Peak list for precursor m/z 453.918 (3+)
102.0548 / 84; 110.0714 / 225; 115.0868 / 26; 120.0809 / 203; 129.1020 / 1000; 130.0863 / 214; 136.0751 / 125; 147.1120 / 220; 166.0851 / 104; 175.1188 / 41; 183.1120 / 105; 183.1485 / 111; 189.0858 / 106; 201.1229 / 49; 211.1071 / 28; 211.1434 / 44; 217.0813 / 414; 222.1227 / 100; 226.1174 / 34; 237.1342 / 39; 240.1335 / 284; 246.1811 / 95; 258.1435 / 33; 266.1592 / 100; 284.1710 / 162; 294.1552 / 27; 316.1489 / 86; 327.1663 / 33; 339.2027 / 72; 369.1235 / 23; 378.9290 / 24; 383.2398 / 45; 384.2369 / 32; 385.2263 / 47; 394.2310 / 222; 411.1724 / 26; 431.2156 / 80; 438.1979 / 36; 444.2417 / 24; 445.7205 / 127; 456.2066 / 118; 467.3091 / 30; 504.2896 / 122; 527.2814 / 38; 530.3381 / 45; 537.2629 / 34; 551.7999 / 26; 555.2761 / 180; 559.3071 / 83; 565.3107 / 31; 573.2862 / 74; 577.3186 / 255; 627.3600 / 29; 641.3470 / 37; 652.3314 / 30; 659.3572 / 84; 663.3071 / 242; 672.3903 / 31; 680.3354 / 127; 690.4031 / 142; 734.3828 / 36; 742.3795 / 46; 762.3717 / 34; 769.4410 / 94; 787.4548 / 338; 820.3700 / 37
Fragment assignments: 147.1120 = y1 | 284.1710 = y2 | 383.2398 = y3 | 577.3186 = y5 | 690.4031 = y6 | 787.4548 = y7 | 394.2310 = y7++ | 551.7999 = y10++ | 258.1435 = b2 | 573.2862 = b5 | 129.1020 = y1-H2O | 130.0863 = y1-NH3 | 266.1592 = y2-H2O | 240.1335 = b2-H2O | 327.1663 = b3-H2O | 456.2066 = b4-H2O | 555.2761 = b5-H2O | 652.3314 = b6-H2O | 102.0548 = a1 | 294.1552 = internal-GHV | 316.1489 = internal-SEV | 431.2156 = internal-GHVH | 444.2417 = internal-KSEV | 504.2896 = internal-PLGHV | 641.3470 = internal-PLGHVH | 110.0714 = immonium H
Best candidate: EKSEVPLGHVHK - 0.99
PTMs: none | Elemental formula: C60H98N18O18 | Calculated monoisotopic mass: 1358.7306 Da

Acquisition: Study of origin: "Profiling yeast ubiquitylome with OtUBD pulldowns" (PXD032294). This one is from Saccharomyces cerevisiae. Experimental condition: material: whole cell lysate, affinity pulldown eluate; medium: YPD; time: mid-exponential phase. Digest: trypsin. Acquisition was done on Q Exactive.